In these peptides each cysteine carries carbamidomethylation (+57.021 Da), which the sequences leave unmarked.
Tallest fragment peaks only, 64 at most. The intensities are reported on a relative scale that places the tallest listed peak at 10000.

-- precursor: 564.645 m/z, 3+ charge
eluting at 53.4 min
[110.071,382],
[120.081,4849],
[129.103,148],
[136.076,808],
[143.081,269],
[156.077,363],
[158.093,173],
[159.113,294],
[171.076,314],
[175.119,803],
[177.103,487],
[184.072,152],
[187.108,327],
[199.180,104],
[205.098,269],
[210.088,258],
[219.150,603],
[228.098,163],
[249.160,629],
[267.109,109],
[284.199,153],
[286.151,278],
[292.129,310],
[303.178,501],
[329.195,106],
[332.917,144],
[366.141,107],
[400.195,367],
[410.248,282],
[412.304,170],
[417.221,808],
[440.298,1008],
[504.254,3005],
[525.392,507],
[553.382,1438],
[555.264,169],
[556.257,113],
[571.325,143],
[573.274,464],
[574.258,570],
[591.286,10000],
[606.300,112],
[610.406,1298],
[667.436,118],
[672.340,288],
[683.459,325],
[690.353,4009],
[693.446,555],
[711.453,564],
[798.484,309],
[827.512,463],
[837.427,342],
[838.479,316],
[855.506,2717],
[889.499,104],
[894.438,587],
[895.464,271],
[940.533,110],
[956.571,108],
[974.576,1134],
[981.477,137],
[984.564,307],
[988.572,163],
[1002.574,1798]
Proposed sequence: RLGLLGTSGFVSSNQR (prob. 99%)
PTMs: none; Molecular formula: C72H122N24O23; Calculated monoisotopic mass: 1690.9115 Da; Intensity explained: 87%; Protein match: Protein Smaug homolog 1 (SAMD4A, Q9UPU9); Protein positions: 610-625; Species: Homo sapiens; Precursor neutral mass: 1690.913 Da
Peak labels: 175.119: y1, 303.178: y2, 417.221: y3, 504.254: y4, 591.286: y5, 690.353: y6, 837.427: y7, 894.438: y8, 981.477: y9, 440.298: b4, 553.382: b5, 610.406: b6, 711.453: b7, 798.484: b8, 855.506: b9, 1002.574: b10, 158.093: y1-NH3, 286.151: y2-NH3, 400.195: y3-NH3, 573.274: y5-H2O, 574.258: y5-NH3, 672.340: y6-H2O, 693.446: b7-H2O, 838.479: b9-NH3, 984.564: b10-H2O, 412.304: a4, 525.392: a5, 683.459: a7, 827.512: a9, 974.576: a10, 159.113: VS-CO internal, 177.103: GF-CO internal, 187.108: VS internal, 205.098: GF internal, 284.199: LGL internal, 292.129: SGF internal, 120.081: imm. F

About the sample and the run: Organism: Homo sapiens. Ions fragmented via HCD.